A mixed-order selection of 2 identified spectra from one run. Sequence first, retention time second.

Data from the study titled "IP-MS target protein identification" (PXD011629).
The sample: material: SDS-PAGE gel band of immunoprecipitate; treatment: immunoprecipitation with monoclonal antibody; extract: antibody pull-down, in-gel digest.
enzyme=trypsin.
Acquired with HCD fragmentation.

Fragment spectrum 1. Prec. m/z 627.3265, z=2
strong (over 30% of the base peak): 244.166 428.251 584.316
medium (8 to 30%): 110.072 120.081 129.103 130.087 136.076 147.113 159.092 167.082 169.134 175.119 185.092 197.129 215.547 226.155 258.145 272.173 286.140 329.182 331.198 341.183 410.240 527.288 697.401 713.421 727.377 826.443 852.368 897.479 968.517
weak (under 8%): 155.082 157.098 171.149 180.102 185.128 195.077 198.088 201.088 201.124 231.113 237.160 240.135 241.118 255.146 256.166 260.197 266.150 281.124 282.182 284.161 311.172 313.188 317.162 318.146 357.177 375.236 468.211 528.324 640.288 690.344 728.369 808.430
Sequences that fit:
1. N(deam)GLAAELGPASPR: 98%
Explained peaks: y1 = 175.119 | y2-NH3 = 255.146 | internal LAA = 256.166 | a3 = 258.145 | y2 = 272.173 | b3 = 286.140 | internal GLAA = 313.188 | a4 = 329.182 | b4 = 357.177 | y6 = 584.316 | y7 = 697.401 | y8-H2O = 808.430 | y8 = 826.443 | y9 = 897.479 | y10 = 968.517
RT (min): 42.7

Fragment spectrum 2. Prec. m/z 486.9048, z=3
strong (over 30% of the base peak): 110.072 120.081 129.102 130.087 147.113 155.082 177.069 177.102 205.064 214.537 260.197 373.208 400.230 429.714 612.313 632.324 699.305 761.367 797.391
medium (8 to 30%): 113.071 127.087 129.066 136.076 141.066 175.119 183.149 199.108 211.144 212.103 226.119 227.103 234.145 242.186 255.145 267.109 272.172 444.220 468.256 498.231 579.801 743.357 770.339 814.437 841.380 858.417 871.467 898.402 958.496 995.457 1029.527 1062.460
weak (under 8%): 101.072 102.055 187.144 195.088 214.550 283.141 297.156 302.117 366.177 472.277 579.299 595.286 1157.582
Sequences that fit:
1. M(ox)GPGAASGGERPN(deam)LK: 95%
Explained peaks: immonium E = 102.055 | y1-H2O = 129.102 | y1-NH3 = 130.087 | b2-CH4SO = 141.066 | y1 = 147.113 | a2 = 177.069 | b2 = 205.064 | internal GPG = 212.103 | internal PGA = 226.119 | y2-H2O = 242.186 | y2 = 260.197 | internal GPGA = 283.141 | internal PGAA = 297.156 | b3 = 302.117 | b5-CH4SO = 366.177 | y4 = 472.277 | internal ERPN(deam) = 498.231 | y12^2 = 579.299 | y7 = 814.437 | y8 = 871.467 | y9 = 958.496 | y10 = 1029.527 | y12 = 1157.582
RT (min): 26.7